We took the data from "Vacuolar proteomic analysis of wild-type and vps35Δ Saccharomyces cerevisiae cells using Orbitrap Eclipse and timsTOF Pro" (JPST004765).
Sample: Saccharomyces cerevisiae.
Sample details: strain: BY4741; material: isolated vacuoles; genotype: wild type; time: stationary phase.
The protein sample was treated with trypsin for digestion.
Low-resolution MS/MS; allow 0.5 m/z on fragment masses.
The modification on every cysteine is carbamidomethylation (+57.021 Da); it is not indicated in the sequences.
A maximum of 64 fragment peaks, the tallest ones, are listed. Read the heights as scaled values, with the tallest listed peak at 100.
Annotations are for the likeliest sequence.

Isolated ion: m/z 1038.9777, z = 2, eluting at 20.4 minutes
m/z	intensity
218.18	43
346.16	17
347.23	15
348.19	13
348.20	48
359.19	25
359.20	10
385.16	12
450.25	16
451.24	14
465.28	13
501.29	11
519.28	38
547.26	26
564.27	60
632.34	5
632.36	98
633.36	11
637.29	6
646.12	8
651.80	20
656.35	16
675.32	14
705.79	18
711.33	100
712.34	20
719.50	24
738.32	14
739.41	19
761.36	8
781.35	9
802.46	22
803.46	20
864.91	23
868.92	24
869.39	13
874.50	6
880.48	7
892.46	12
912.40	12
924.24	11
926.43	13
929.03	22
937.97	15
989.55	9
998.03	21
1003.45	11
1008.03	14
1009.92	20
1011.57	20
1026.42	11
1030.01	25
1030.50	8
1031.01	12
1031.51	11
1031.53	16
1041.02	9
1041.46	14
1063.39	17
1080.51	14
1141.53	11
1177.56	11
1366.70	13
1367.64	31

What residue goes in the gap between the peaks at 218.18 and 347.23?
Subtraction gives 129.05, which matches the residue mass of glutamate (E) (129.04).

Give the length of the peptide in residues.
19 residues long.

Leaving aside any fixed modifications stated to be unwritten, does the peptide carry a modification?
Yes (oxidation on M2).

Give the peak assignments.
y2 at 218.18, y3 at 347.23, y5 at 519.28, y6 at 632.36, y8 at 802.46, y13 at 1366.70, b3 at 348.20, b5 at 564.27, b6 at 711.33, b8 at 912.40, b9 at 1041.46, y5-H2O at 501.29, precursor-H2O++ at 1030.01, y6 iso1 at 633.36, b6 iso1 at 712.34

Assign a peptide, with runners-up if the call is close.
  SM[Oxidation]ITDFSNEYAGILDGEAK: near certain, 99%

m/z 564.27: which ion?
Peak at m/z 564.27, assigned b5: the first 5 residues (SMITD), charge 1+.

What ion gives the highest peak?
What appears at m/z 711.33 is b6, namely the first 6 residues (SMITDF), charge 1+.

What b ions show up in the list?
b3, b5, b6, b8 and b9.